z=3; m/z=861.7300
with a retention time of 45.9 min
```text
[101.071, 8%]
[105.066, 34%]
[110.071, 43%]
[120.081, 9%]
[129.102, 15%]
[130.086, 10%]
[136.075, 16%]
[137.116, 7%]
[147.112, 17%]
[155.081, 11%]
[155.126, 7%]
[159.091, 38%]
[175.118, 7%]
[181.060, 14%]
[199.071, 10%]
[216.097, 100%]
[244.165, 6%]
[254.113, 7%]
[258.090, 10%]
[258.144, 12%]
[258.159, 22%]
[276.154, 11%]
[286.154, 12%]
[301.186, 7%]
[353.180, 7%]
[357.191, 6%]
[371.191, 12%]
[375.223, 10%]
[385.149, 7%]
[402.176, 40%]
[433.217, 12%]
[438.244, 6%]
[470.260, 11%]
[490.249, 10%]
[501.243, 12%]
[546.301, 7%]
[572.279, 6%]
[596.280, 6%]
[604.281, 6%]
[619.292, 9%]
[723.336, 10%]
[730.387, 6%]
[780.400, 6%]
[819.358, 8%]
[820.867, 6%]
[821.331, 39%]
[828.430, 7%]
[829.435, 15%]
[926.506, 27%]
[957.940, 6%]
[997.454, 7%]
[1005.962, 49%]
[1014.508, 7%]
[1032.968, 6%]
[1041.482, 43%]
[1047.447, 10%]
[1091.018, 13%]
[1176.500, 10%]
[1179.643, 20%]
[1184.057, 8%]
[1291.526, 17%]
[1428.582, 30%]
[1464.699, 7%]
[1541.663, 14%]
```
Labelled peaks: y1 (147.112) | y2 (276.154) | y3 (375.223) | y4 (490.249) | y5 (619.292) | y9 (1047.447) | y10 (1176.500) | y11 (1291.526) | y12 (1428.582) | y13 (1541.663) | y14 2+ (820.867) | y18 2+ (1005.962) | y19 2+ (1041.482) | y20 2+ (1091.018) | y21 2+ (1184.057) | b2 (216.097) | b3 (402.176) | b4 (501.243) | b5 (572.279) | y1-H2O (129.102) | y1-NH3 (130.086) | y2-H2O (258.144) | y18-NH3 2+ (997.454) | y19-NH3 2+ (1032.968) | b2-NH3 (199.071) | b3-NH3 (385.149) | int(WV-CO) (258.159) | int(WV) (286.154) | int(WVA) (357.191) | int(PSSV) (371.191) | int(PSSVV) (470.260) | Imm-Q (101.071) | Imm-H (110.071) | Imm-W (159.091)
Best hit: SQWVAPSSVVLHDEGQNEEDVEK isolated at M+1 - probable, 90%
Modifications: none
Elemental formula: C110H168N30O42
Cleavages seen: 15 of 22
Protein: Exosome complex exonuclease RRP44 (DIS3, Q9Y2L1)
Protein positions: 300-322
Measured neutral mass: 2582.168 Da (M+1 peak)
Stretches of unproven order: S1-Q2, P6-V9, G15-E18

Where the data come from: Sample organism: Homo sapiens. Experimental condition: strain: HEK293; material: cells; extract: total proteome; method: SILAC labelling; fraction: 09. The proteins had been digested by trypsin. Fragmentation by HCD.